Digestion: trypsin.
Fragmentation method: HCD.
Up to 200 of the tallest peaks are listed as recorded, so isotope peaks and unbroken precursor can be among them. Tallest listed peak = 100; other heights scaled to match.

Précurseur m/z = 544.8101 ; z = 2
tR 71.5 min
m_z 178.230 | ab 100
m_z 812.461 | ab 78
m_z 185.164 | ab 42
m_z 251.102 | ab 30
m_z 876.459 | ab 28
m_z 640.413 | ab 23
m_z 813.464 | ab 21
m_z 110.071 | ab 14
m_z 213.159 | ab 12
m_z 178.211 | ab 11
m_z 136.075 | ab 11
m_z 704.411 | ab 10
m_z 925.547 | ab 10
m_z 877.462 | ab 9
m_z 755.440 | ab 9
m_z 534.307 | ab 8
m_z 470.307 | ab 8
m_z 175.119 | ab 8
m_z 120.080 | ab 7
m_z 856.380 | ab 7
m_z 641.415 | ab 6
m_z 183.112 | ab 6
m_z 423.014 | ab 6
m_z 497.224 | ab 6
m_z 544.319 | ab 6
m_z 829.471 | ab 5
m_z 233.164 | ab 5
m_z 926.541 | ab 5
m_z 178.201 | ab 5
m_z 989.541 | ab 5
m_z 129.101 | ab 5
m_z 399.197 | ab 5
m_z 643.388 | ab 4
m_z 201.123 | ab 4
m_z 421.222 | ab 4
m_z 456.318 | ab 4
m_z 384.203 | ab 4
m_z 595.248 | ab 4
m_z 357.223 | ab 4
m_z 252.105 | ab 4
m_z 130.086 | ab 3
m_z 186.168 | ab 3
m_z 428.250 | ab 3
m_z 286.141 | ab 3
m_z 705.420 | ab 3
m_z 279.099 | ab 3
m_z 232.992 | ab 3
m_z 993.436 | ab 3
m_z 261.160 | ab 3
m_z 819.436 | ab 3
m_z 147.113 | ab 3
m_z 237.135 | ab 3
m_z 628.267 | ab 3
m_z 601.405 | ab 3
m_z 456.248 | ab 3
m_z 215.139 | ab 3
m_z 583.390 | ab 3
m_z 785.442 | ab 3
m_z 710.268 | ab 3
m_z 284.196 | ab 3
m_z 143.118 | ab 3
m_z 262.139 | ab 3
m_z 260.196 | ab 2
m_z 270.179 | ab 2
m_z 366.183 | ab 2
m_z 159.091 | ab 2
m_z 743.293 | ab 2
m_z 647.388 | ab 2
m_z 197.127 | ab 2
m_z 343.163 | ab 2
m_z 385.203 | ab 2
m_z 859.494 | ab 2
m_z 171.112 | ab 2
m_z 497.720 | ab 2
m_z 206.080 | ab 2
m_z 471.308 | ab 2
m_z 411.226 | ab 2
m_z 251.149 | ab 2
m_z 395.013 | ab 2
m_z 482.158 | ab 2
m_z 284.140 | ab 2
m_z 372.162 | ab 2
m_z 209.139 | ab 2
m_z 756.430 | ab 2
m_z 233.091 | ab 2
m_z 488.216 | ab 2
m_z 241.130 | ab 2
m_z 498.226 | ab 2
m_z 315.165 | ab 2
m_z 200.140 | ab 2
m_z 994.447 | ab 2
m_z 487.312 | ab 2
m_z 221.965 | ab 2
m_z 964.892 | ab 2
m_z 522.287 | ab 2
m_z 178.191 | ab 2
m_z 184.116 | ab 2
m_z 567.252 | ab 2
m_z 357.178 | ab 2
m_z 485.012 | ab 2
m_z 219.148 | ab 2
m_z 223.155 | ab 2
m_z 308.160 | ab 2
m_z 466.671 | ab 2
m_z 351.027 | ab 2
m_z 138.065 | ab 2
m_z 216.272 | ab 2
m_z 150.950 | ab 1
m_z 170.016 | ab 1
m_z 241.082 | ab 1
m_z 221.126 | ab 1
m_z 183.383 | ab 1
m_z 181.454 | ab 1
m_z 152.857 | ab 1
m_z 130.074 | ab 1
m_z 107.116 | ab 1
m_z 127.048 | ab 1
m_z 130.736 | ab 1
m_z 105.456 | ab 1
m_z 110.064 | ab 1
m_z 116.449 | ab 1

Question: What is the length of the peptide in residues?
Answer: It contains 10 residues.

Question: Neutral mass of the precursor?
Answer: In daltons, 1087.606, from (m/z − 1.00728) × 2.

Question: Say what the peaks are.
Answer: 175.12 = y1; 421.22 = y3; 534.31 = y4; 647.39 = y5; 704.41 = y6; 819.44 = y7; 876.46 = y8; 989.54 = y9; 213.16 = b2; 270.18 = b3; 357.22 = y3-CH4SO; 470.31 = y4-CH4SO; 583.39 = y5-CH4SO; 640.41 = y6-CH4SO; 755.44 = y7-CH4SO; 812.46 = y8-CH4SO; 925.55 = y9-CH4SO; 185.16 = a2; 186.17 = a2 isotope; 471.31 = y4-CH4SO isotope; 641.42 = y6-CH4SO isotope; 705.42 = y6 isotope; 813.46 = y8-CH4SO isotope; 877.46 = y8 isotope

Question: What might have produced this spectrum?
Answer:
1. VLGDGLLVM(ox)R | very high, 99%